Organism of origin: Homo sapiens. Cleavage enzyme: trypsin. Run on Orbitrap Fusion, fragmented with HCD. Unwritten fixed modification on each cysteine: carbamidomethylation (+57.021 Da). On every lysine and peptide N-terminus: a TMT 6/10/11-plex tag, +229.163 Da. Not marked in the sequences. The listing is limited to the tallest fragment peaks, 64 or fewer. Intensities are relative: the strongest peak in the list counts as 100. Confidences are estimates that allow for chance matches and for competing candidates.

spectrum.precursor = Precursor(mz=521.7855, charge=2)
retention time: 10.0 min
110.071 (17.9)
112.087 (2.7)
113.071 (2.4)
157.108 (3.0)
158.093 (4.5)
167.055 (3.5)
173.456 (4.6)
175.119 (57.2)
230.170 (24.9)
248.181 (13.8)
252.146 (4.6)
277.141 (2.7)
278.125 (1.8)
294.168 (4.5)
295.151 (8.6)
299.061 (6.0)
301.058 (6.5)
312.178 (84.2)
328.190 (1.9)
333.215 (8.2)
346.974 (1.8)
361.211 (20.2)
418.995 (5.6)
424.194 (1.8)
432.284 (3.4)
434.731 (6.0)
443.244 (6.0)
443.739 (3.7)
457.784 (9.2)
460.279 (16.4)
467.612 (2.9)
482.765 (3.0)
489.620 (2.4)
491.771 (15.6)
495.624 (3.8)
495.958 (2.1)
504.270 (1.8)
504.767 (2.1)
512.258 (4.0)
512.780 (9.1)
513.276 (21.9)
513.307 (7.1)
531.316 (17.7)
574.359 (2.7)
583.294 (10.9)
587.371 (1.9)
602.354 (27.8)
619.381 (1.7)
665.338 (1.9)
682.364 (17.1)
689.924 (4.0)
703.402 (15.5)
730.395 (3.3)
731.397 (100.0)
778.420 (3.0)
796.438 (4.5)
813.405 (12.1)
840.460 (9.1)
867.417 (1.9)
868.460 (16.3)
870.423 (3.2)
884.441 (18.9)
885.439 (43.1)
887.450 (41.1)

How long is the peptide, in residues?
Length: 7 residues.

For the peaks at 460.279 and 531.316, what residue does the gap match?
With a residue mass of 71.037, alanine (A) matches the gap of 71.037.

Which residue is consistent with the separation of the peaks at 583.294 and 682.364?
The peaks are 99.070 apart, matching valine (V) with residue mass 99.068.

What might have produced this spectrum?
MVAAEHR
Certainty: very high, 99%

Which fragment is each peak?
[(110.071, "imm(H)"), (112.087, "imm(R-NH3)"), (157.108, "y1-H2O"), (158.093, "y1-NH3"), (175.119, "y1"), (230.170, "intact tag"), (294.168, "y2-H2O"), (295.151, "y2-NH3"), (312.178, "y2"), (333.215, "a1"), (361.211, "b1"), (424.194, "y3-NH3"), (432.284, "a2"), (434.731, "b6²⁺"), (460.279, "b2"), (512.258, "y4"), (512.780, "precursor-H2O²⁺"), (513.276, "precursor-NH3²⁺"), (513.307, "b3-H2O"), (531.316, "b3"), (574.359, "a4"), (583.294, "y5"), (602.354, "b4"), (665.338, "y6-NH3"), (682.364, "y6"), (703.402, "a5"), (731.397, "b5"), (840.460, "a6"), (868.460, "b6")]

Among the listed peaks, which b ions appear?
b1, b2, b3, b4, b5 and b6.